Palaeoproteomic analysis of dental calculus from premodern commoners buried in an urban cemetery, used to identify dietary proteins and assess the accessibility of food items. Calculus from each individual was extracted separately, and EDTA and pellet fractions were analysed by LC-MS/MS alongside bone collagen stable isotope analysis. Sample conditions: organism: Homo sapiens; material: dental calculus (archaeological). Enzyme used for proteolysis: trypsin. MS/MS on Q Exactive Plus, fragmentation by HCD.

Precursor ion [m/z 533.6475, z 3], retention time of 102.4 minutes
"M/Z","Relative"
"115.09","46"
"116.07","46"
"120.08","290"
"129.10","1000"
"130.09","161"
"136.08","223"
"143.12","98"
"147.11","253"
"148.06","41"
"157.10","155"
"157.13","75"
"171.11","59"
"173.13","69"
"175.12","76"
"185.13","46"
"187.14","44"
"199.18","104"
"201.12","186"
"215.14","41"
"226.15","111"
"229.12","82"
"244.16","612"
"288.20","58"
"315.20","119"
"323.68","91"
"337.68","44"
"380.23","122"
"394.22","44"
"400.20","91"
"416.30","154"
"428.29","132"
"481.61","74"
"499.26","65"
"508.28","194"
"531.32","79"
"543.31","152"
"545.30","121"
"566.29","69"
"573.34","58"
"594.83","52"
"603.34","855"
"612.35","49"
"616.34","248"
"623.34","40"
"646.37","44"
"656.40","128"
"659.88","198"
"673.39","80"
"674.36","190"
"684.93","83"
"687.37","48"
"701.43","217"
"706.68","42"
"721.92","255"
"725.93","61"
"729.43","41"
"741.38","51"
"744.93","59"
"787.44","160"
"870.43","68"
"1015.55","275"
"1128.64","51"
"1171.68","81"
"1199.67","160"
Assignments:
mz,ion
129.10,a(2)
244.16,y(2)
721.92,y(13)²⁺
147.11,y(1)
136.08,immonium Y
674.36,internal PSRLGY
130.09,y(1)-NH3
157.10,b(2)
543.31,y(5)
428.29,y(4)
656.40,y(6)
315.20,y(3)
226.15,a(3)
673.39,y(12)²⁺
481.61,y(13)³⁺
Sequence: GVPSRLGYLLDLAPK 0.50; GVPSRLGYLLDIAPK 0.50
The sequence fits with Ile and with Leu.
Precursor neutral mass: 1597.921 Da